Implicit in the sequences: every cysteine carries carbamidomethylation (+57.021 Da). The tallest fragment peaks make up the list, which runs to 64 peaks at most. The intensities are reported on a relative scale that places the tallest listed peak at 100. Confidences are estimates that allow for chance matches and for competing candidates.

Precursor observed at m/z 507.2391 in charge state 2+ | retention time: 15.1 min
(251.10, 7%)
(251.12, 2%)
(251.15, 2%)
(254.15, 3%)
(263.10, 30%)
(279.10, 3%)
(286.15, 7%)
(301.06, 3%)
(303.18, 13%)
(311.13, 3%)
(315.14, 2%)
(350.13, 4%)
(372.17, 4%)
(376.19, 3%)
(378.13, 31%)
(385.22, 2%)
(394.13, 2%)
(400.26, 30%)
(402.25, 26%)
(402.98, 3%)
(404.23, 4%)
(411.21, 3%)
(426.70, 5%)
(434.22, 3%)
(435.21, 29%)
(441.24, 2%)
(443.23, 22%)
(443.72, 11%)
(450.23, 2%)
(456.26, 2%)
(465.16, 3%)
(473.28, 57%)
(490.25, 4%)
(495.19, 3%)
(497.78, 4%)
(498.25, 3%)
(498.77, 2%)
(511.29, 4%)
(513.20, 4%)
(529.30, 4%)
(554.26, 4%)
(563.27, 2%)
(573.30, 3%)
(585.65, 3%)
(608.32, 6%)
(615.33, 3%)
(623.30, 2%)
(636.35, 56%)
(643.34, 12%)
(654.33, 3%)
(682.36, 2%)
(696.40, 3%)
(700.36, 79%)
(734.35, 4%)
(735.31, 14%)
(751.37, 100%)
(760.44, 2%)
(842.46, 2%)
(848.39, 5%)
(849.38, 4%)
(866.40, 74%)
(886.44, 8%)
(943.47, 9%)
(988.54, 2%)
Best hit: FDDYAVQR, probability 0.99
PTMs: none
Mass error: +2.2 ppm
Protein: JmjC domain-containing protein (MXAN_3626, Q1D6B0)
Position in protein: 128-135
Organism: Myxococcus xanthus
Observed mass: 1012.464 Da
Order taken from the database: Q7-R8
Fragment ions: 751.37 (y6); 866.40 (y7); 473.28 (y4); 636.35 (y5); 378.13 (b3); 263.10 (b2); 402.25 (y3); 303.18 (y2); 251.10 (int(DY-28)); 286.15 (y2-17); 848.39 (y7-18); 734.35 (y6-17); 350.13 (a3); 279.10 (int(DY)); 465.16 (int(DDYA)); 376.19 (y6^2); 456.26 (y4-17); 394.13 (int(DDY)); 385.22 (y3-17)

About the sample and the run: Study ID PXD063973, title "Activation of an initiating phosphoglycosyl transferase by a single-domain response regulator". Origin (species): Myxococcus xanthus DK 1622. Experimental condition: strain: DK1622 background; material: cells. The peptides come from proteins digested with trypsin. Spectra were acquired by HCD fragmentation; the instrument was Orbitrap Exploris 480.